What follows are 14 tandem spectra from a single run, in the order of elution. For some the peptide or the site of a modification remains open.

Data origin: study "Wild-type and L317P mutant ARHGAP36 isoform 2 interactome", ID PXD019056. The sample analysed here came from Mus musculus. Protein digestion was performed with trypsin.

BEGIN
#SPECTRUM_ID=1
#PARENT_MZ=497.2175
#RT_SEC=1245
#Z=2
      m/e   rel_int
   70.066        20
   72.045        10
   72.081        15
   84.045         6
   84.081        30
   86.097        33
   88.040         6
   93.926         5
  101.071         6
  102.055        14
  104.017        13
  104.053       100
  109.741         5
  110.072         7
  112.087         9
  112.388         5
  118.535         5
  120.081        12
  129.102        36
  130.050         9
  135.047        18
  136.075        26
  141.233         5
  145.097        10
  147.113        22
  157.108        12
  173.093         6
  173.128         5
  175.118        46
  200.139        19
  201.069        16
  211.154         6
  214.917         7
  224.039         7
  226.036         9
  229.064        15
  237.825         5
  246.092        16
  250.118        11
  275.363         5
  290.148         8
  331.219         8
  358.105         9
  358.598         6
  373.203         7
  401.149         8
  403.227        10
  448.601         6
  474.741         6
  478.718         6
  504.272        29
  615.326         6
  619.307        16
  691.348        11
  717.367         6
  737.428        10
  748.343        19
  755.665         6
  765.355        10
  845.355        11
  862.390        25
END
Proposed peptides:
- MNEDTLDR - confident, 99%
Modified residues: none; Calculated monoisotopic mass: 992.4233 Da; Source protein: Nucleolus and neural progenitor protein (Nepro, Q8R2U2)
Identified fragments: 175.118 y1, 290.148 y2, 403.227 y3, 504.272 y4, 619.307 y5, 748.343 y6, 862.390 y7, 246.092 b2, 157.108 y1-H2O, 845.355 y7-NH3, 229.064 b2-NH3, 358.105 b3-NH3, 84.045 immonium E-H2O, 86.097 immonium L/I, 88.040 immonium D, 102.055 immonium E, 104.053 immonium M, 112.087 immonium R-NH3

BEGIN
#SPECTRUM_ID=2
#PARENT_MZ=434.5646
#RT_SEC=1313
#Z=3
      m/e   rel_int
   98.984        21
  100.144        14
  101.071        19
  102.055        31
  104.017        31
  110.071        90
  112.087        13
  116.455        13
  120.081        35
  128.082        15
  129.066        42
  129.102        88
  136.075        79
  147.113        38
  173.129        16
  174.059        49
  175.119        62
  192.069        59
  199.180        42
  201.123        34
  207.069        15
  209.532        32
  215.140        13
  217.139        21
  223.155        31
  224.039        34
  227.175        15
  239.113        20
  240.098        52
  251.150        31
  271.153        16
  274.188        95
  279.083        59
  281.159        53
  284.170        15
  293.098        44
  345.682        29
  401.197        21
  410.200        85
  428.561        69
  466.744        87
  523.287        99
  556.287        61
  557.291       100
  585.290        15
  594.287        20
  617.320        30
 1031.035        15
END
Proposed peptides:
- QQLLEEERTR - confident, 99%
Modified residues: none; Calculated monoisotopic mass: 1300.6735 Da; Source protein: Ribosome biogenesis protein SLX9 homolog (Slx9, P58468)
Identified fragments: 175.119 y1, 281.159 y4++, 345.682 y5++, 410.200 y6++, 466.744 y7++, 523.287 y8++, 401.197 y6-H2O++, 239.113 b2-H2O, 240.098 b2-NH3, 101.071 a1, 428.561 parent-H2O+++, 102.055 immonium E, 112.087 immonium R-NH3

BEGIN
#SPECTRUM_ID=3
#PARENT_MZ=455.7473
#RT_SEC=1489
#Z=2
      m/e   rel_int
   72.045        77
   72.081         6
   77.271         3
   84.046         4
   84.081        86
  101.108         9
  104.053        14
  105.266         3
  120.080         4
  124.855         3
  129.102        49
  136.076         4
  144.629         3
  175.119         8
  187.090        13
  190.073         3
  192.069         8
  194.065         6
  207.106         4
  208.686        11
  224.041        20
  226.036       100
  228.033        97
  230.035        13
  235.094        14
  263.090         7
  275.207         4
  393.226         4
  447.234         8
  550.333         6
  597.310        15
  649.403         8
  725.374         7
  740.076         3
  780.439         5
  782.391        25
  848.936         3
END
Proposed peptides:
- KGQGFAFR - probable, 90%
Modified residues: none; Calculated monoisotopic mass: 909.4821 Da; Source protein: Thyroid transcription factor 1-associated protein 26 (Ccdc59, Q8R2N0)
Identified fragments: 175.119 y1, 393.226 y3, 597.310 y5, 725.374 y6, 782.391 y7, 101.108 a1, 447.234 parent-NH3++, 84.046 immonium Q-NH3, 84.081 immonium K-NH3, 120.080 immonium F

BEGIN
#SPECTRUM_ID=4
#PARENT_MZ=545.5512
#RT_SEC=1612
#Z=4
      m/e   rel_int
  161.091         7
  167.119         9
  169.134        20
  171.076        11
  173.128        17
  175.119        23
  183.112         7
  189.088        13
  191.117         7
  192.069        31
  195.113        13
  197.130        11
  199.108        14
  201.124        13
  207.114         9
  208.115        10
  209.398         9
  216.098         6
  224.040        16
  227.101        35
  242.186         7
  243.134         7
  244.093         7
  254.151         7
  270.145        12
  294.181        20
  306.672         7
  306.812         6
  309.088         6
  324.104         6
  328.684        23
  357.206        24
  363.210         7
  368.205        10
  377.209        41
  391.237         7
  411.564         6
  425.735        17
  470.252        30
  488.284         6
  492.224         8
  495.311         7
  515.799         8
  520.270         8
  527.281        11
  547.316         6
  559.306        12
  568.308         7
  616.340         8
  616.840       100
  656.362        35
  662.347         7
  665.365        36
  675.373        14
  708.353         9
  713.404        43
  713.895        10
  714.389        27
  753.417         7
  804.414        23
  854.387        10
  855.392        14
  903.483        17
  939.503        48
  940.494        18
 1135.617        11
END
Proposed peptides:
- LKSTEPPPPPPVPEPANAGKR - confident, 99%
Modified residues: none; Calculated monoisotopic mass: 2178.1797 Da; Source protein: General transcription factor II-I (Gtf2i, Q9ESZ8)
Identified fragments: 175.119 y1, 616.340 y6, 713.404 y7, 357.206 y7++, 939.503 y9, 470.252 y9++, 1135.617 y11, 568.308 y11++, 616.840 y12++, 411.564 y12+++, 665.365 y13++, 713.895 y14++, 242.186 b2, 559.306 b5, 656.362 b6, 328.684 b6++, 753.417 b7, 377.209 b7++, 425.735 b8++, 368.205 b7-H2O++, 161.091 int(ST-CO), 167.119 int(PP-CO), 169.134 int(PV-CO), 171.076 int(ST-H2O), 189.088 int(ST), 195.113 int(PP), 197.130 int(PV), 199.108 int(EP-CO), 227.101 int(EP), 294.181 int(PPV), 488.284 int(PPPPV)

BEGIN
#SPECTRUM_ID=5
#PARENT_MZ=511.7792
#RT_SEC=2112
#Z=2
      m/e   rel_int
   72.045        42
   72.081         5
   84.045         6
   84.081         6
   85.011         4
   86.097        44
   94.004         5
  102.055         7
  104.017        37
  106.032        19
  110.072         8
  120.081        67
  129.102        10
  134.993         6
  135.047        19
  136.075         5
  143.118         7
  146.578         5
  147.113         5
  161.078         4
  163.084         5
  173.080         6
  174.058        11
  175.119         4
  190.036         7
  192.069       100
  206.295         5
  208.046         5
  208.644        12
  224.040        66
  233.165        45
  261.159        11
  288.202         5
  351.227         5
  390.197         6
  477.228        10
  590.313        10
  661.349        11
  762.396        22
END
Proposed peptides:
- FLTALSNEK - confident, 99%
Modified residues: none; Calculated monoisotopic mass: 1021.5444 Da; Source protein: Histone-lysine N-methyltransferase SETD2 (Setd2, E9Q5F9)
Identified fragments: 147.113 y1, 390.197 y3, 477.228 y4, 590.313 y5, 661.349 y6, 762.396 y7, 261.159 b2, 129.102 y1-H2O, 233.165 a2, 84.045 immonium E-H2O, 84.081 immonium K-NH3, 86.097 immonium L/I, 102.055 immonium E, 120.081 immonium F

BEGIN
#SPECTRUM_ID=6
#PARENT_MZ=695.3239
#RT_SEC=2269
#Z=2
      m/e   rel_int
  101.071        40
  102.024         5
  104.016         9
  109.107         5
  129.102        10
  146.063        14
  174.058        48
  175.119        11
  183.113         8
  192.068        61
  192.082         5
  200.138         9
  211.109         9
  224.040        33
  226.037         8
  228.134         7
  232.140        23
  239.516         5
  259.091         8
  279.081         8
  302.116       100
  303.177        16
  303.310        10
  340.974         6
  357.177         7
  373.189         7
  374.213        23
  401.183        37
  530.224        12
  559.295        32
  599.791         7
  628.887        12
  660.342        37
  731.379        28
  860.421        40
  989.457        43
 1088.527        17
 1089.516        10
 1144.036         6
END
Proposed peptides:
- GM[Oxidation]PVEEDVGRER - probable, 90%
Modified residues: oxidation on M2; Calculated monoisotopic mass: 1388.6354 Da; Source protein: Sodium-coupled neutral amino acid transporter 7 (Slc38a7, Q8BWH0)
Identified fragments: 175.119 y1, 731.379 y6, 860.421 y7, 989.457 y8, 1088.527 y9, 302.116 b3, 401.183 b4, 530.224 b5, 373.189 a4

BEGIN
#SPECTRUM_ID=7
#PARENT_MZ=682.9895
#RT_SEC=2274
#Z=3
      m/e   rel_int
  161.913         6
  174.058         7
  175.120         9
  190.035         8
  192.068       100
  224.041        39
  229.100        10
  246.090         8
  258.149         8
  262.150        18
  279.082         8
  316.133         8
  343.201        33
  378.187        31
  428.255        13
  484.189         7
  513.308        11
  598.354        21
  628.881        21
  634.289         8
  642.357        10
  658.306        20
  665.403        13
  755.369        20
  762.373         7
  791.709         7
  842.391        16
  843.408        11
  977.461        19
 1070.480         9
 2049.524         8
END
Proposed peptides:
- SKGSQGTSPFPMSPPSPDSR - probable, 90%
Modified residues: none; Calculated monoisotopic mass: 2045.9477 Da; Source protein: Liprin-beta-1 (Ppfibp1, Q8C8U0)
Identified fragments: 175.120 y1, 262.150 y2, 658.306 y6, 755.369 y7, 378.187 y7++, 842.391 y8, 1070.480 y10, 977.461 b10, 229.100 y4-NH3++, 316.133 int(PMS)

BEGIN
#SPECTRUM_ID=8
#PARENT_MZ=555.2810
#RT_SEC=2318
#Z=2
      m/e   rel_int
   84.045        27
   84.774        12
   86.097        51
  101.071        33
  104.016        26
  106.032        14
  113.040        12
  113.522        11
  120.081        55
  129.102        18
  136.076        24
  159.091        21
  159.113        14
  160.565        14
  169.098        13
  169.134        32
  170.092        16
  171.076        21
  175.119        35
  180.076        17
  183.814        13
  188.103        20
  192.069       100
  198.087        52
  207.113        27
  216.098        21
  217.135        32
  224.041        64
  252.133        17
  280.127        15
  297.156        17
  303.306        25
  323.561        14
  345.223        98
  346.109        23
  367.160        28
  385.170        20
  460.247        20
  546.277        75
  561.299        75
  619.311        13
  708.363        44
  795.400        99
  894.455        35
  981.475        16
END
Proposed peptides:
- QSVSFTDGLR - confident, 99%
Modified residues: none; Calculated monoisotopic mass: 1108.5513 Da; Source protein: FERM, ARHGEF and pleckstrin domain-containing protein 2 (Farp2, Q91VS8)
Identified fragments: 175.119 y1, 345.223 y3, 460.247 y4, 561.299 y5, 708.363 y6, 795.400 y7, 894.455 y8, 216.098 b2, 198.087 b2-H2O, 297.156 b3-H2O, 385.170 b4-NH3, 101.071 a1, 188.103 a2, 546.277 parent-H2O++, 84.045 immonium Q-NH3, 86.097 immonium L/I, 120.081 immonium F

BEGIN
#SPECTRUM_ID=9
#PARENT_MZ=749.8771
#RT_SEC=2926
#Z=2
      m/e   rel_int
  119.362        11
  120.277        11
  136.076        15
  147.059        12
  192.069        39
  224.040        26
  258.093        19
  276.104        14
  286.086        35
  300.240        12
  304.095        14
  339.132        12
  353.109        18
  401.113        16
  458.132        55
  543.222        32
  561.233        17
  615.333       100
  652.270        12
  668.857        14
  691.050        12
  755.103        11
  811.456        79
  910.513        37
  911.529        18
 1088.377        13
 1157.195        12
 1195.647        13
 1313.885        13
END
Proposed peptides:
- EC[Propionamide]DGIVPVPLEEK - probable, 90%
Modified residues: propionamide on C2; Calculated monoisotopic mass: 1497.7385 Da; Source protein: Small ribosomal subunit protein bS6m (Mrps6, P58064)
Identified fragments: 615.333 y5, 811.456 y7, 910.513 y8, 1195.647 y11, 304.095 b2, 286.086 b2-H2O, 401.113 b3-H2O, 458.132 b4-H2O, 276.104 a2

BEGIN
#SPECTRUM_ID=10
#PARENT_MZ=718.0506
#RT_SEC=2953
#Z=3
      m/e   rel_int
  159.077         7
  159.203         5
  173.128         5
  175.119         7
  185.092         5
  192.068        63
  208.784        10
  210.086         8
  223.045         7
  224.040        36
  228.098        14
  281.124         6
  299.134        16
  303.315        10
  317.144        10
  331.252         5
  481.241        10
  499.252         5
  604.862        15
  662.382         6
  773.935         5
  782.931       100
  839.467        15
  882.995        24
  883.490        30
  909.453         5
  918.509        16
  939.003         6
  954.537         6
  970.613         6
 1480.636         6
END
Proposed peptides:
- ASSAASLPSGDLGALQGLPQRR - probable, 90%
Modified residues: none; Calculated monoisotopic mass: 2151.1396 Da; Source protein: Rho GTPase-activating protein 23 (Arhgap23, Q69ZH9)
Identified fragments: 175.119 y1, 604.862 y11++, 662.382 y12++, 782.931 y15++, 839.467 y16++, 882.995 y17++, 918.509 y18++, 159.077 b2, 317.144 b4, 773.935 y15-H2O++, 228.098 b3-H2O, 299.134 b4-H2O, 185.092 int(PS), 883.490 y17++ isotope

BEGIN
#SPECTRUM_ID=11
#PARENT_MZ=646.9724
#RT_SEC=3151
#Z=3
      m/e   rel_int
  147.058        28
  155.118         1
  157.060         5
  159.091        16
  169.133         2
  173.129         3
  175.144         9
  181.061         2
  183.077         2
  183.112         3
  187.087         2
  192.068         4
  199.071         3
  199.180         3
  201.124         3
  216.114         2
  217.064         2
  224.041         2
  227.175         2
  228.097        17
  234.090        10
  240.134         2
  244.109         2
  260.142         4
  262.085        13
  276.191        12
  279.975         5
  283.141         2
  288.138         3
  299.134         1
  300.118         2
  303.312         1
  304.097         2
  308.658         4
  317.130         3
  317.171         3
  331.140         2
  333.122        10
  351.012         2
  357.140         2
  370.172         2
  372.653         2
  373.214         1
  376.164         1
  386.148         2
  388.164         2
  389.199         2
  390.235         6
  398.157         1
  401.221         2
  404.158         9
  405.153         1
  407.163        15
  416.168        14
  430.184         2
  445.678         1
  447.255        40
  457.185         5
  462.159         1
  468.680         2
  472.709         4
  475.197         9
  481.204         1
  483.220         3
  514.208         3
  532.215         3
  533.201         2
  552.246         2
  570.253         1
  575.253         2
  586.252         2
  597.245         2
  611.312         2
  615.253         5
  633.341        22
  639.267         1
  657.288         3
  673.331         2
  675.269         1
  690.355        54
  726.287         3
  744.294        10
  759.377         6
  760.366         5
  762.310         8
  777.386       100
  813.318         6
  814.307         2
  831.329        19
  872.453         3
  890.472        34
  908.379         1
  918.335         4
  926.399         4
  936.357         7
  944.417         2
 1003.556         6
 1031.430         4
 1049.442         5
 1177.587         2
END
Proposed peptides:
- VSENDFEDLLPNQGFSK - possible, 60%
Identified fragments: 777.386 y7, 389.199 y7++, 890.472 y8, 1003.556 y9, 936.357 b8, 1049.442 b9, 759.377 y7-H2O, 760.366 y7-NH3, 872.453 y8-H2O, 1031.430 b9-H2O

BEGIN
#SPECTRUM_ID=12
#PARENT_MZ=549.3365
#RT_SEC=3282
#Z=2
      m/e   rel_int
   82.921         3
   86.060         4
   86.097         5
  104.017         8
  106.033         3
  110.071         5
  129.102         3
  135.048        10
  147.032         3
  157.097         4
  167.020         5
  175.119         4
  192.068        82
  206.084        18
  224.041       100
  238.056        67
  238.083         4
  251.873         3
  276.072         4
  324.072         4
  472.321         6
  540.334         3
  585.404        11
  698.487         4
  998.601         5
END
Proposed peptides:
- VGDQILLAIR - probable, 90%
Modified residues: none; Calculated monoisotopic mass: 1096.6604 Da; Source protein: Large ribosomal subunit protein uL14m (Mrpl14, Q9D1I6)
Identified fragments: 175.119 y1, 472.321 y4, 585.404 y5, 698.487 y6, 998.601 y9, 157.097 b2, 129.102 a2, 540.334 parent-H2O++, 86.097 immonium L/I

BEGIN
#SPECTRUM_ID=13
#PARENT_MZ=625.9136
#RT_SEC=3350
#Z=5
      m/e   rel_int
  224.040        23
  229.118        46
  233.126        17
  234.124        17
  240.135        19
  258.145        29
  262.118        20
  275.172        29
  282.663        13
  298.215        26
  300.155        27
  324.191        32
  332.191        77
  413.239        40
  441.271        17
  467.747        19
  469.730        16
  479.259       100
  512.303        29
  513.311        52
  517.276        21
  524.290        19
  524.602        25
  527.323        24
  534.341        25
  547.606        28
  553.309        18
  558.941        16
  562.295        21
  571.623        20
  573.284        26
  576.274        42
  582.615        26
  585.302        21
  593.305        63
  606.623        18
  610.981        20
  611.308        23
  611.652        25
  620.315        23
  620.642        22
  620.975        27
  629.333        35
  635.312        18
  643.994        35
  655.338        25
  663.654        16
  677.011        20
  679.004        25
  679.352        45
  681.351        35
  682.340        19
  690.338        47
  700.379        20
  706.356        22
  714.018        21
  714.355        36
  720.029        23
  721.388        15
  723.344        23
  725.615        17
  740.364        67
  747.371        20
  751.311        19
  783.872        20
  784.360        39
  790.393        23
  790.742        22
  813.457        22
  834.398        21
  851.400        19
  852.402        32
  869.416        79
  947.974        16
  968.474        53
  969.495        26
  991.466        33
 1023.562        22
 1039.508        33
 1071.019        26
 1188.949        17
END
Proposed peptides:
- EVLADRPLFPHVLC[Propionamide]HNC[Propionamide]AVEFNFGQK - probable, 90%
Modified residues: propionamide on C14 and propionamide on C17; Calculated monoisotopic mass: 3124.5375 Da; Source protein: Heterogeneous nuclear ribonucleoprotein U (Hnrnpu, Q8VEK3)
Identified fragments: 275.172 y2, 332.191 y3, 479.259 y4, 240.135 y4++, 593.305 y5, 740.364 y6, 869.416 y7, 968.474 y8, 1039.508 y9, 229.118 b2, 413.239 b4, 720.029 b18+++, 258.145 y2-NH3, 576.274 y5-NH3, 723.344 y6-NH3, 851.400 y7-H2O, 852.402 y7-NH3, 324.191 b3-H2O, 1023.562 b9-H2O, 629.333 b11-H2O++, 947.974 b16-H2O++, 1071.019 b18-NH3++, 300.155 int(LAD)

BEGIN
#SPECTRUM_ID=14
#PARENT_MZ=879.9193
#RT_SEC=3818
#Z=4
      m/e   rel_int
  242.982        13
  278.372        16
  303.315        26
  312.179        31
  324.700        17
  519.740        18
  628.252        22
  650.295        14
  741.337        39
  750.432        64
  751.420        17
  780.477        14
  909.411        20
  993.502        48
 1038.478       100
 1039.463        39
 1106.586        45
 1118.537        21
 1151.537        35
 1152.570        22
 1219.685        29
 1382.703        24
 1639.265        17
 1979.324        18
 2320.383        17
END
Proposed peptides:
- LPGQTEDPAELMLDNYDTMYLLDQPVIEHR - probable, 90%
Modified residues: none; Calculated monoisotopic mass: 3515.6589 Da; Source protein: Ribosomal biogenesis protein LAS1L (Las1l, A2BE28)
Identified fragments: 312.179 y2, 750.432 y6, 993.502 y8, 1106.586 y9, 1219.685 y10, 741.337 b7, 1038.478 b10, 1151.537 b11, 628.252 int(PGQTED)